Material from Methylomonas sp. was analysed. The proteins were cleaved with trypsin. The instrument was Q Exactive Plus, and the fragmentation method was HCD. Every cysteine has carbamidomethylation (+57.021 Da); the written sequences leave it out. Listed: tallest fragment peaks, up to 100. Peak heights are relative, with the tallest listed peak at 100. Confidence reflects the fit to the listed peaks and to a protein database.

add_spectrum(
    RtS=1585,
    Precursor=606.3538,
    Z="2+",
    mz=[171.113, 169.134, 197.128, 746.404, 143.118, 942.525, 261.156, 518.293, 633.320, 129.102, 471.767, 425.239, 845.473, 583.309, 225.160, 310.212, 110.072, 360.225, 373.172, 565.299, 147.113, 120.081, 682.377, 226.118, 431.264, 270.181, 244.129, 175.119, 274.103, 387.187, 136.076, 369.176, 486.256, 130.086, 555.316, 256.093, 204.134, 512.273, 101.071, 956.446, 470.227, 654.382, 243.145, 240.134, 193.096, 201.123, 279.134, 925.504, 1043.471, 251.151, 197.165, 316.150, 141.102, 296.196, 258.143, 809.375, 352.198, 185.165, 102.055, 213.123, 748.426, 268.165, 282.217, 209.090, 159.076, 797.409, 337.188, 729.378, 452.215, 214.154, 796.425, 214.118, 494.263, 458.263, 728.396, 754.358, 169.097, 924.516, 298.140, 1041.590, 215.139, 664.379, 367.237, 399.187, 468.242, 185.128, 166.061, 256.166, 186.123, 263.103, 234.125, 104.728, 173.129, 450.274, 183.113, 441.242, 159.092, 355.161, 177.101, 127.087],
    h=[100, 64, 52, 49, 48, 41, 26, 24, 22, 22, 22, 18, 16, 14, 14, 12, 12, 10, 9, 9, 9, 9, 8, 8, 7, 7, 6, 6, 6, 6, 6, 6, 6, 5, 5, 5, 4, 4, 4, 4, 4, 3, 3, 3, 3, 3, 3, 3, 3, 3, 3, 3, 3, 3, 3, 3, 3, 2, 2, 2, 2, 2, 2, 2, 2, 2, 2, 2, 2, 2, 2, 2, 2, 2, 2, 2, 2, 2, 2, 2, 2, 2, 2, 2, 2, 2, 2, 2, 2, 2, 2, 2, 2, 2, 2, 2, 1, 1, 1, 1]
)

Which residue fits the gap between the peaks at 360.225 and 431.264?
Measured gap 71.039 versus residue mass 71.037: a match to alanine (A).

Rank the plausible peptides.
#1 VAVPVIDSAVNK (0.99)

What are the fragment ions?
129.102 y1-H2O
130.086 y1-NH3
143.118 a2
147.113 y1
159.076 SA internal
169.134 VP-CO internal
171.113 b2
186.123 VN-CO internal
197.128 VP internal
214.118 VN internal
240.134 SAV-H2O internal
243.145 y2-H2O
244.129 y2-NH3
256.093 DSA-H2O internal
258.143 SAV internal
261.156 y2
268.165 AVP internal
270.181 b3
274.103 DSA internal
296.196 VPV internal
298.140 IDS-H2O internal
310.212 PVI internal
316.150 IDS internal
360.225 y3
367.237 b4
373.172 DSAV internal
387.187 IDSA internal
425.239 PVID internal
431.264 y4
471.767 y9^2+
512.273 PVIDS internal
518.293 y5
583.309 PVIDSA internal
633.320 y6
728.396 y7-H2O
729.378 y7-NH3
746.404 y7
845.473 y8
924.516 y9-H2O
925.504 y9-NH3
942.525 y9
1041.590 y10

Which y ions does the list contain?
y1, y2, y3, y4, y5, y6, y7, y8, y9 and y10.

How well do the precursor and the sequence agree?
The calculated m/z equals 606.3533; accordingly, the error equals +0.7 ppm.

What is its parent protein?
Small ribosomal subunit protein bS20 (rpsT, A0A291IFF2, Methylomonas koyamae), residues 53 to 64.